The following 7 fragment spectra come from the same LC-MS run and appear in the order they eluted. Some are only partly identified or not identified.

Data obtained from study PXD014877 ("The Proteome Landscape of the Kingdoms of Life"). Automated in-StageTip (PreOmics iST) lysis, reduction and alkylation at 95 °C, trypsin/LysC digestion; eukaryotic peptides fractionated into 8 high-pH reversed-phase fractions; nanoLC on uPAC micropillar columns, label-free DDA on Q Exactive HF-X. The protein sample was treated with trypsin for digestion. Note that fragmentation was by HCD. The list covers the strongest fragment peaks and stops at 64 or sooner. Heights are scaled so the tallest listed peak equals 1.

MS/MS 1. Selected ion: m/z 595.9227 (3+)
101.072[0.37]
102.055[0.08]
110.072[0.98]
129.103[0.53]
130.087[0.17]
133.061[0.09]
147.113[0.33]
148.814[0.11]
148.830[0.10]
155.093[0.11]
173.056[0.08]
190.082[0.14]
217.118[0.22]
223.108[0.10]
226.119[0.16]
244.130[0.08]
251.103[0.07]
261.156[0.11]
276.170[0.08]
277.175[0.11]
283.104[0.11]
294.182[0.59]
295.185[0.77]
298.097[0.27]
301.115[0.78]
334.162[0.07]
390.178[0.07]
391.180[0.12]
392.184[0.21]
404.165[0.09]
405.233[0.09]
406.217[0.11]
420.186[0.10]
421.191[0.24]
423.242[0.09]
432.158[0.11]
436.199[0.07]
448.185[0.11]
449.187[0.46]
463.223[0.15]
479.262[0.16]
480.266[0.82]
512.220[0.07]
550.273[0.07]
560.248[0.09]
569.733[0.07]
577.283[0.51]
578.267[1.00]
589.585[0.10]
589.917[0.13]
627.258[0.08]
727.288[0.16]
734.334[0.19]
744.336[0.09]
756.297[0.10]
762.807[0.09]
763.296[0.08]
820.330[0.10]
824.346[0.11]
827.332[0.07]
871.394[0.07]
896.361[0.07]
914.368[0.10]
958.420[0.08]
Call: HC[Carbamidomethyl]SLEEASHSEGEANK picked at isotope +1 (prob. 0.99)
Modified residues: carbamidomethylation on C2
Bond coverage: 11 of 15
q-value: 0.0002
Residues the ladder does not order: S3-E5, E11-E13
Peak identities:
imm E 102.06
imm H 110.07
y1-18 129.10
y1-17 130.09
y1 147.11
y2-17 244.13
y2 261.16
b2 298.10
y8(2+) 436.20
b10(2+) 569.73
precursor-18(3+) 589.59
precursor-17(3+) 589.92
b5 627.26
b13(2+) 727.29
y7 734.33
y14(2+) 744.34
b6 756.30
b14(2+) 762.81
y15(2+) 824.35
b7 827.33
y8 871.39
b8-18 896.36
b8 914.37
y9 958.42

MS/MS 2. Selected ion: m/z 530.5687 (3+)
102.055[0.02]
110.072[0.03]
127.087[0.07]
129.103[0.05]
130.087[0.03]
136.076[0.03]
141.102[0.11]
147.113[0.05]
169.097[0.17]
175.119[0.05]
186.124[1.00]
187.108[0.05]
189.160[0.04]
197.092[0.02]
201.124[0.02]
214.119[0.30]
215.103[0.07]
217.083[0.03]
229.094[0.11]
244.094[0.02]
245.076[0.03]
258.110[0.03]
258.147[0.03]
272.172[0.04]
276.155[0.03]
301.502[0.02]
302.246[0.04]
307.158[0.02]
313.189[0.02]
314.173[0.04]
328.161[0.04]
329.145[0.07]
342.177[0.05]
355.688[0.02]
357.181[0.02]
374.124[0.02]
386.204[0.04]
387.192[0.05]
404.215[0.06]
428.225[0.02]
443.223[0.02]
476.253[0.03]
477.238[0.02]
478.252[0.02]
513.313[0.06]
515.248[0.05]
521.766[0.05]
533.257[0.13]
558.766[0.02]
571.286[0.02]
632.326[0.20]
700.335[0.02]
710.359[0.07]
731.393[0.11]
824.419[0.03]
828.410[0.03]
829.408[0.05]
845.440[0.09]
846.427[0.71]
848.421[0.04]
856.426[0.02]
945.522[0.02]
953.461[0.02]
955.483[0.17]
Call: VDEEYENPHSVDR picked at isotope +1 (prob. 0.90)
Modified residues: none
Bond coverage: 8 of 12
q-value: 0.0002
Residues the ladder does not order: V1-D2, S10-D12
Peak identities:
imm E 102.06
imm H 110.07
imm Y 136.08
y1 175.12
a2 187.11
b2-18 197.09
b2 215.10
y5(2+) 307.16
y6(2+) 355.69
y4 476.25
y8(2+) 477.24
y9(2+) 558.77
y6 710.36
y7 824.42
y8 953.46

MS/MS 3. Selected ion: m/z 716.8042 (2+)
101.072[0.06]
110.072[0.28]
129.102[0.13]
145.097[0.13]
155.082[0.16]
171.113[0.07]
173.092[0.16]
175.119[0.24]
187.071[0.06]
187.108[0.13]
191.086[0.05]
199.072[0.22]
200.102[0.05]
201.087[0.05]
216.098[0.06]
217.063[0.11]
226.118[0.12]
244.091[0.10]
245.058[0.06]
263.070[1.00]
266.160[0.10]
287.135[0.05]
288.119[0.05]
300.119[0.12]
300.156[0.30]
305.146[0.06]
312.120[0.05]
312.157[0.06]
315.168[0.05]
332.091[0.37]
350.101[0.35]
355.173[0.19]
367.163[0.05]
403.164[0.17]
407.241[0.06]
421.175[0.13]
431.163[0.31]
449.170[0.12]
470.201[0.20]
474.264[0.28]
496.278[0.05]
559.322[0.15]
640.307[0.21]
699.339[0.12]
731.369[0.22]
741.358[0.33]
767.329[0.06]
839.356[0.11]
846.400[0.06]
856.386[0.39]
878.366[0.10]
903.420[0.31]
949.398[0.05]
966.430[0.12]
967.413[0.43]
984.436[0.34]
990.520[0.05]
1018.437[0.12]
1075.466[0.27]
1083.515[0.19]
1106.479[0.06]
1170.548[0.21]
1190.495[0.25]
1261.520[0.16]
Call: M[Oxidation]DSVQDTGIDHQA (prob. 0.99)
Modified residues: oxidation on M1
Bond coverage: 8 of 12
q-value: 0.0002
Residues the ladder does not order: M1-D2, G8-I9, H11-A13
Peak identities:
imm Q 101.07
imm H 110.07
GI internal 171.11
SV internal 187.11
b2-64 199.07
y2-18 200.10
y2-17 201.09
QD-28 internal 216.10
QD internal 244.09
b2-18 245.06
b2 263.07
SVQ internal 315.17
b3-18 332.09
b3 350.10
y3 355.17
a4 421.18
b4-18 431.16
b4 449.17
y4 470.20
y6 640.31
y7 741.36
y8-17 839.36
y8 856.39
y9-18 966.43
y9-17 967.41
y9 984.44
y10 1083.52
y11 1170.55

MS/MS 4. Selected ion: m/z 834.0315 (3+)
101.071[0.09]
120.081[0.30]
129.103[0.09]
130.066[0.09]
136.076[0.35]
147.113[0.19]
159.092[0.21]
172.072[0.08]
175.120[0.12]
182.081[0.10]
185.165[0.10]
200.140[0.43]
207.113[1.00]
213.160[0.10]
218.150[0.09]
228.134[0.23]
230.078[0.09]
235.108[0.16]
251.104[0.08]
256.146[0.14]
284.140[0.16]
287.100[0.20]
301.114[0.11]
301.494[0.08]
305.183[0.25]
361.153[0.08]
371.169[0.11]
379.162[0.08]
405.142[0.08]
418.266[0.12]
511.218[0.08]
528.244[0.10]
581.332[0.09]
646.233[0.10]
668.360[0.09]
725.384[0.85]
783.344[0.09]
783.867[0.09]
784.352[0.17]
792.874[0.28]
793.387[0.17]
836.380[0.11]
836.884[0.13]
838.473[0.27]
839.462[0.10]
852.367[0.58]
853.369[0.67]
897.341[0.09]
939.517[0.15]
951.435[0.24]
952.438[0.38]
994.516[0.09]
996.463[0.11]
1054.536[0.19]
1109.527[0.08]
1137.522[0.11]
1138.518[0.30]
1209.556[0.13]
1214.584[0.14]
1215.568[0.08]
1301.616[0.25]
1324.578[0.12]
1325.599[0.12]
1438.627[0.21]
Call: GNDYSQYSPWSC[Carbamidomethyl]DTIGSYIGTK picked at isotope +1 (prob. 0.99)
Modified residues: carbamidomethylation on C12
Bond coverage: 15 of 21
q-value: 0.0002
Residues the ladder does not order: G1-N2, Y4-Y7, P9-W10, G20-T21
Peak identities:
imm Q 101.07
y1-18 129.10
imm Y 136.08
y1 147.11
imm W 159.09
b2 172.07
b3 287.10
y3 305.18
YSQ-18 internal 361.15
YSQ internal 379.16
y4 418.27
y5 581.33
PWSC[Carbamidomethyl]D internal 646.23
y6 668.36
y7 725.38
y14-18(2+) 783.87
y14-17(2+) 784.35
y14(2+) 792.87
y15(2+) 836.38
y15(2+) iso1 836.88
y8 838.47
b8-18 897.34
y9 939.52
y10 1054.54
y11 1214.58
y12 1301.62

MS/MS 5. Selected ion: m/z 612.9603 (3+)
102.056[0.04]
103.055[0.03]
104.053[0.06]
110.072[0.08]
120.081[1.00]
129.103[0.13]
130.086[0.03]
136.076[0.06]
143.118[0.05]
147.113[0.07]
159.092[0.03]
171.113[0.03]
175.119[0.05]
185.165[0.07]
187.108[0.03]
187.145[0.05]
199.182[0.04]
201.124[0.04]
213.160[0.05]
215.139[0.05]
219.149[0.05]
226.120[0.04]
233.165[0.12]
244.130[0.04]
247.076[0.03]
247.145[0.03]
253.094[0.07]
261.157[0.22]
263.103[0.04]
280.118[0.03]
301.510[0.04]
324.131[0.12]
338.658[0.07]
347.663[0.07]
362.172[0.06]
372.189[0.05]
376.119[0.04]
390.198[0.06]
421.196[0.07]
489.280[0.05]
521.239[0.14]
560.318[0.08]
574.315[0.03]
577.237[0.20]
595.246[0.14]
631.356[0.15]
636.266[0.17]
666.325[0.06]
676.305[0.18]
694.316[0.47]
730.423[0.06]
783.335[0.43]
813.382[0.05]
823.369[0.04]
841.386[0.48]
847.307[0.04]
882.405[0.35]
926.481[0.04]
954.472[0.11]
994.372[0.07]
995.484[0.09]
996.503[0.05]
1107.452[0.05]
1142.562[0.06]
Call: HDAPSSVFIVFDMENK picked at isotope +1 (prob. 0.99)
Modified residues: none
Bond coverage: 12 of 15
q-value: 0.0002
Residues the ladder does not order: H1-D2, P4-S6
Peak identities:
imm E 102.06
imm M 104.05
imm H 110.07
imm F 120.08
y1-18 129.10
y1-17 130.09
y1 147.11
IV-28 internal 185.17
SV internal 187.11
IV internal 213.16
VF-28 internal 219.15
y2-17 244.13
DM internal 247.08
VF internal 247.15
b2 253.09
y2 261.16
FD internal 263.10
b3 324.13
b7-18(2+) 338.66
b7(2+) 347.66
VFD internal 362.17
y3-18 372.19
DME internal 376.12
y3 390.20
b8(2+) 421.20
y4 521.24
b6-18 577.24
b6 595.25
y5 636.27
a7 666.33
b7-18 676.31
b7 694.32
y6 783.34
b8-18 823.37
b8 841.39
y7 882.41
b9 954.47
y8 995.48
y9 1142.56

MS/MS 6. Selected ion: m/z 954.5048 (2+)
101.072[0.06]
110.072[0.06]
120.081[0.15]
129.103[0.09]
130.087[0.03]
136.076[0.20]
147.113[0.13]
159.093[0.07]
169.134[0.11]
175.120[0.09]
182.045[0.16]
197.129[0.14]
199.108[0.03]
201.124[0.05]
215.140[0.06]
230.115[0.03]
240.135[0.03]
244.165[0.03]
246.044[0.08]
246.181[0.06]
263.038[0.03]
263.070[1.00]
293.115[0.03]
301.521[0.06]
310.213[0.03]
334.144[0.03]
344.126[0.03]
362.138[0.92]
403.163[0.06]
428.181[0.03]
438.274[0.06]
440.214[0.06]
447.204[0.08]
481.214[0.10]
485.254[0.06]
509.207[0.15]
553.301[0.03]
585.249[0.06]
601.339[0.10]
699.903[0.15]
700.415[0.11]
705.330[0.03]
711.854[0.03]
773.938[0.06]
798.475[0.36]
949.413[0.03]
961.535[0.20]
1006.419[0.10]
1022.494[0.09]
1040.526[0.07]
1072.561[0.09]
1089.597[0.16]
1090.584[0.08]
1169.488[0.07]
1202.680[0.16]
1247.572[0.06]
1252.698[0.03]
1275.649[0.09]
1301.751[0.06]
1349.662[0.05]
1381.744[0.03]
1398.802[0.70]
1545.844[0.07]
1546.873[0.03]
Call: DM[Oxidation]VFPVIQYPNEVIVK picked at isotope +1 (prob. 0.99)
Modified residues: oxidation on M2
Bond coverage: 10 of 15
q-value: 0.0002
Residues the ladder does not order: D1-M2, P10-I14
Peak identities:
imm Q 101.07
imm F 120.08
y1-18 129.10
y1-17 130.09
imm Y 136.08
y1 147.11
PV-28 internal 169.13
PV internal 197.13
y2 246.18
b2 263.07
PVI internal 310.21
a3 334.14
b3-18 344.13
b3 362.14
PVIQ internal 438.27
PNEV internal 440.21
a4 481.21
b4 509.21
PNEVI internal 553.30
PVIQY internal 601.34
y12(2+) 699.90
b6 705.33
y7 798.48
y8 961.54
y9-17 1072.56
y9 1089.60
y10 1202.68
y11 1301.75
y12 1398.80

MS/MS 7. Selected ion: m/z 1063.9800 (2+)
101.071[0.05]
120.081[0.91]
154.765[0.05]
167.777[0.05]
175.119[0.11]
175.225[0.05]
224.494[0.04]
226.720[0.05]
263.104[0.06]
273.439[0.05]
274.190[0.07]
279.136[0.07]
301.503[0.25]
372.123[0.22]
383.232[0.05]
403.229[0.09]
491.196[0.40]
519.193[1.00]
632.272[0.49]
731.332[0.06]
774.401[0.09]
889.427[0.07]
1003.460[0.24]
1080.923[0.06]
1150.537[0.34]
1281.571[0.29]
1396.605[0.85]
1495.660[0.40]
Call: C[Pyro-carbamidomethyl]LDFLVDMFNDEIEEVR (prob. 0.40)
Peak identities:
imm F 120.08
y1 175.12
DF internal 263.10
y2 274.19
b3 372.12
y3 403.23
a4 491.20
b4 519.19
b5 632.27
b6 731.33
y6 774.40
y7 889.43
y8 1003.46
y9 1150.54
y10 1281.57
y11 1396.61
y12 1495.66